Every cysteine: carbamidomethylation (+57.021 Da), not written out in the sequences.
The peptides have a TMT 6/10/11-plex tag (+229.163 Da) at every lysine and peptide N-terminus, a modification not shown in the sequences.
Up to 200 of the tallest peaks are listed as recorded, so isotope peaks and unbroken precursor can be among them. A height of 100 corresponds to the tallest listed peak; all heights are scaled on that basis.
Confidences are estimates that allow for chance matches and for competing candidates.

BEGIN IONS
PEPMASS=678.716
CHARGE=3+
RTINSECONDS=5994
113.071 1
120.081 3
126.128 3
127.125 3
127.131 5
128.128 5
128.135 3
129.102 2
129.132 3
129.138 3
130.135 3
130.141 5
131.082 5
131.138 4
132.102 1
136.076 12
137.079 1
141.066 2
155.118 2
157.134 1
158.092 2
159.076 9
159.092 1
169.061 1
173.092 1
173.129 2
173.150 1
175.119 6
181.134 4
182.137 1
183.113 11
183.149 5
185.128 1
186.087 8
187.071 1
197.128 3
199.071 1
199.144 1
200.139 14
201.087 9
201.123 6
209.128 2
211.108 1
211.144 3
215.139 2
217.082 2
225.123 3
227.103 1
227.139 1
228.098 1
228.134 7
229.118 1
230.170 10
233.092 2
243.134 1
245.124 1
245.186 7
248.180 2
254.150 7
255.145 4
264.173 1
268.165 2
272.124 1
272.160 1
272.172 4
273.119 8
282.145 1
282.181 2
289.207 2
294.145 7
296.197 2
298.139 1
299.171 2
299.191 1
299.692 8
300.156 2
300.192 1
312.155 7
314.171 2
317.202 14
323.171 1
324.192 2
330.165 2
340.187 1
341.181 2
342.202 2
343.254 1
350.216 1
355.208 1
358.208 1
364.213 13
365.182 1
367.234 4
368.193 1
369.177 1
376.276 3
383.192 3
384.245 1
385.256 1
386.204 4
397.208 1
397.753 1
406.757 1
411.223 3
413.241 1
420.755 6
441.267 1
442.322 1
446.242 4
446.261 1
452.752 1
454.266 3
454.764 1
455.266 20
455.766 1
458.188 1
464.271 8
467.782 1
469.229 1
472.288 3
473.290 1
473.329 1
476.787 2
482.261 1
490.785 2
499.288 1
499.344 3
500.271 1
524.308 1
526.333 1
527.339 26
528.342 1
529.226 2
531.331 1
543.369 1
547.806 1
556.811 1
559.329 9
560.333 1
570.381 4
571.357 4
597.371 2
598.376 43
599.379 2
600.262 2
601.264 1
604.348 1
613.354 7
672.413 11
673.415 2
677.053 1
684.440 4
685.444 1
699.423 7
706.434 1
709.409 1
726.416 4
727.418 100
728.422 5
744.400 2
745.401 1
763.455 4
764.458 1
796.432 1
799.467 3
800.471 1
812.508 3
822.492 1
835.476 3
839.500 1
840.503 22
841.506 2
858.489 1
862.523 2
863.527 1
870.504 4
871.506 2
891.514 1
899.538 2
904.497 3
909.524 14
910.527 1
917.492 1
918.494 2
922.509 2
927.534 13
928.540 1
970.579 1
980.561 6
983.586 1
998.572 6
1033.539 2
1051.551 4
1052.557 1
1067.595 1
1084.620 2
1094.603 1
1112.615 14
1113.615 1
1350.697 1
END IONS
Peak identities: y1 175.119 | y2 272.172 | y3 385.256 | y4 472.288 | y5 571.357 | y6 684.440 | y7 799.467 | y8 870.504 | y9 983.586 | b1 317.202 | b2 446.242 | b3 559.329 | b4 672.413 | b5 835.476 | b6 922.509 | b7 1051.551 | b10 1350.697 | y1-NH3 158.092 | y2-NH3 255.145 | y4-NH3 455.266 | y4-NH3++ 228.134 | b6-H2O 904.497 | b7-H2O 1033.539 | a1 289.207 | a3 531.331 | internal LVS-H2O 282.181 | internal IAD 300.156 | internal LVS 300.192 | internal SEI-H2O 312.155 | internal EIA 314.171 | internal SEI 330.165 | internal IADL 413.241 | imm Y 136.076 | intact tag 230.170 | reporter ion 126.128 | reporter ion 127.125 | reporter ion 127.131 | reporter ion 128.128 | reporter ion 128.135 | reporter ion 129.132 | reporter ion 129.138 | reporter ion 130.135 | reporter ion 130.141 | reporter ion 131.138 | imm Y isotope 137.079 | y4 isotope 473.290 | b3 isotope 560.333 | b4 isotope 673.415 | y6 isotope 685.444 | y7 isotope 800.471 | y8 isotope 871.506 | b7 isotope 1052.557
Suggested sequence: SEIIYSEIADLVSIPR
Confidence: very high
Next best: n/a
Mods: only the fixed ones
Formula: C89[13C]4H153N20[15N]O29
Calculated monoisotopic mass: 2033.1248 Da
Species: Synechococcus elongatus
Residues whose order the peaks leave open: none
Probably mixed in: SPLAELSANLL [z=2] - y1 132.102 | y2 245.186 | b3 527.339 | b4 598.376 | b5 727.418 | b6 840.503 | b7 927.534 | b8 998.572 | b9 1112.615

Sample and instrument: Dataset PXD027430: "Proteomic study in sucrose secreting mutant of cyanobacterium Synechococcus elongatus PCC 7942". The sample originates from Synechococcus elongatus PCC 7942 = FACHB-805. Experimental condition: strain: PCC 7942. enzyme=trypsin. The data come from Q Exactive HF.